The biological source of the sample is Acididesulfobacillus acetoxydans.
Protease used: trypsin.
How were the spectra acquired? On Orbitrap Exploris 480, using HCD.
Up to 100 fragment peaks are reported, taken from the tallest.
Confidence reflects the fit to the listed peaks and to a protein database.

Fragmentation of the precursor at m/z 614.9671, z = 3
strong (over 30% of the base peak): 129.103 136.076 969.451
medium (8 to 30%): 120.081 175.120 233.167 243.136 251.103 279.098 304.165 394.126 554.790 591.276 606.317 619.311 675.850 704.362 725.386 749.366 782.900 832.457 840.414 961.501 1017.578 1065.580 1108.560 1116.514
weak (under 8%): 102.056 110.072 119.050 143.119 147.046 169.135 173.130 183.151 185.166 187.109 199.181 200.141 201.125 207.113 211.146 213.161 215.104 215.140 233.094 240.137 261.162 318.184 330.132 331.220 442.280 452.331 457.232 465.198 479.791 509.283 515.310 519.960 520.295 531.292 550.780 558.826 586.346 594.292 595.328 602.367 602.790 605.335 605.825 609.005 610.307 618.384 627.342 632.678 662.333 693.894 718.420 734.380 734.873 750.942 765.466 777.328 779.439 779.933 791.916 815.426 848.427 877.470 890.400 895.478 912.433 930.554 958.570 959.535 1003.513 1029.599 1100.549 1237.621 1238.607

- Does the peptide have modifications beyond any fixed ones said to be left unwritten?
  No modification to report.

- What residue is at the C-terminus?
  Arginine (R)

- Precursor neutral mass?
  It comes to 1841.879 Da, via (m/z − 1.00728) × 3.

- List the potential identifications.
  {"YDDVLEFEKLSAEER": "99%"}

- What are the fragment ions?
    136.076 immonium Y
  120.081 immonium F
  840.414 y14++
  675.850 y11++
  782.900 y13++
  591.276 y5
  704.362 y6
  394.126 b3
  175.120 y1
  251.103 a2
  1108.560 y9
  832.457 y7
  279.098 b2
  619.311 y10++
  961.501 y8
  554.790 y9++
  725.386 y12++
  304.165 y2
  243.136 int. LE
  1237.621 y10
  330.132 int. DDV
  215.104 int. DV
  185.166 int. VL-CO
  201.125 int. LS
  173.130 int. LS-CO
  102.056 immonium E
  187.109 int. DV-CO
  457.232 int. DVLE
  610.307 y10-H2O++
  213.161 int. VL
  215.140 int. LE-CO
  815.426 y7-NH3
Probably mixed in: IFGYSMNIER, charge 2, m/z 615.30; its peaks: b2 261.162, b3 318.184, y4 531.292, y5 662.333, y6 749.366, y7 912.433, y8 969.451, y9 1116.514